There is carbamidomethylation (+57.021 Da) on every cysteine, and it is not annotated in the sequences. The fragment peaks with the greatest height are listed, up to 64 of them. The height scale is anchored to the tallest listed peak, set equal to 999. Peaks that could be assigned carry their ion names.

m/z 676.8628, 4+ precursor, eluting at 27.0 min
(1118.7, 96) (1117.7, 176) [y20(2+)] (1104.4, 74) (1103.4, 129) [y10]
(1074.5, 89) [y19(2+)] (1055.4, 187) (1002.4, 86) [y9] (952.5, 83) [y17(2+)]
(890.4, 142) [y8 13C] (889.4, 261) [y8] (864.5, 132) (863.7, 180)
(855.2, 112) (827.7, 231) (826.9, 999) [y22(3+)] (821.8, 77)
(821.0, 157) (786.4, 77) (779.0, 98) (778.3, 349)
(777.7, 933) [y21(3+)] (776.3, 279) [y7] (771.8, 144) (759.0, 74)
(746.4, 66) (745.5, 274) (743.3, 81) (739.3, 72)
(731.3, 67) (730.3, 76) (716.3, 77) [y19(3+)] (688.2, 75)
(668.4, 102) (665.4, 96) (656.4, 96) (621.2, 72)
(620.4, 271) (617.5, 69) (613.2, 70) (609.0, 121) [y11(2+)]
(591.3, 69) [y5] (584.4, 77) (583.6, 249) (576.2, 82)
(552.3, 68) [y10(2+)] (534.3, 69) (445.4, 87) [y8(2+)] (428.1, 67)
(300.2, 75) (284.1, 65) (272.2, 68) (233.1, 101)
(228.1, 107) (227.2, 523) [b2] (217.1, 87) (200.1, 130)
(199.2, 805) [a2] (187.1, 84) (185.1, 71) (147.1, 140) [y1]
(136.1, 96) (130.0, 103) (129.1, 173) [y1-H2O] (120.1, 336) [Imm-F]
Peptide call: IIFPSNEDTDKEVITIIGKEESVK (prob. 0.99)
Modifications: none
Error: +0.1 ppm
Share of listed intensity explained: 53%
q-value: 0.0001
Protein: Drosophila dodeca-satellite protein 1 (Dp1, Q9U982)
Location: 776-799
Neutral mass: 2703.422 Da
Order not fixed by the main ion series: N6-E7, D8-V13, G18-K19, E20-V23

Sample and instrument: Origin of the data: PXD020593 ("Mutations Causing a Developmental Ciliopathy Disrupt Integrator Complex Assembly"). Species in the dataset: Drosophila melanogaster and Homo sapiens. Sample details: strain: S2. Proteolysis was carried out with trypsin. Source instrument: Orbitrap Fusion. Fragment masses are of low resolution, good to about 0.5 m/z.